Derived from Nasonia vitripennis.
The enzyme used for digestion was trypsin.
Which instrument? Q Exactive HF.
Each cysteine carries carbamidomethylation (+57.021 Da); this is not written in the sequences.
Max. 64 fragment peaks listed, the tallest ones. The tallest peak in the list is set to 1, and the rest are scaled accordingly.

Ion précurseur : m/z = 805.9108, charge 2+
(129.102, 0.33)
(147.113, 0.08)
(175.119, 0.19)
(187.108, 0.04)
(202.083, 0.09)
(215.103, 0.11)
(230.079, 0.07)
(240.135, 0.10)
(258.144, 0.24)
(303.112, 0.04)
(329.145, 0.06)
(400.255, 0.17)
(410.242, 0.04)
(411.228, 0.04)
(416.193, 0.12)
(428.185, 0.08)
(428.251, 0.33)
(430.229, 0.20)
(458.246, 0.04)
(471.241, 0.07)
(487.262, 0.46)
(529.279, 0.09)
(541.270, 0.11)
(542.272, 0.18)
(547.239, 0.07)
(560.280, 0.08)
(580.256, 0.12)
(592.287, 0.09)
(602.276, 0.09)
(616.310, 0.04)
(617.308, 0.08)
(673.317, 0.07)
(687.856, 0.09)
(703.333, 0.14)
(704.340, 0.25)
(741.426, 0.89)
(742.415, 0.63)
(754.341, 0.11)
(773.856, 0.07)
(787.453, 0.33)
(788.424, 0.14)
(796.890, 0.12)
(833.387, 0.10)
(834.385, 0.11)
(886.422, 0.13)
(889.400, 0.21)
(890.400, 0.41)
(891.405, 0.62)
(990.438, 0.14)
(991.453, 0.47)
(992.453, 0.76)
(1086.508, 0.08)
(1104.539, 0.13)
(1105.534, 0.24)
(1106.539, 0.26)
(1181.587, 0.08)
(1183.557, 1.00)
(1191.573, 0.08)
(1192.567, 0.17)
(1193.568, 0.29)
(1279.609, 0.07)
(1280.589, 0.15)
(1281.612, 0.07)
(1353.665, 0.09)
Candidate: KEGIPAEGGVAGDGPEK
Certainty: fairly high, 90%
Modifications: none
Chemical formula: C68H111N19O26
Explained intensity: 28%
Bonds covered: 8 of 16
Species: Nasonia vitripennis
Observed mass: 1609.807 Da
Assigned peaks:
1183.557	y13
428.251	b4
129.102	y1-H2O
258.144	b2
430.229	y4
400.255	a4
886.422	y10
796.890	parent-H2O++
240.135	b2-H2O
602.276	y6
1353.665	y15
592.287	y13++
1181.587	b13
1086.508	y12
147.113	y1
1279.609	y14-NH3
673.317	y7
230.079	internal GDG
410.242	b4-H2O
411.228	b4-NH3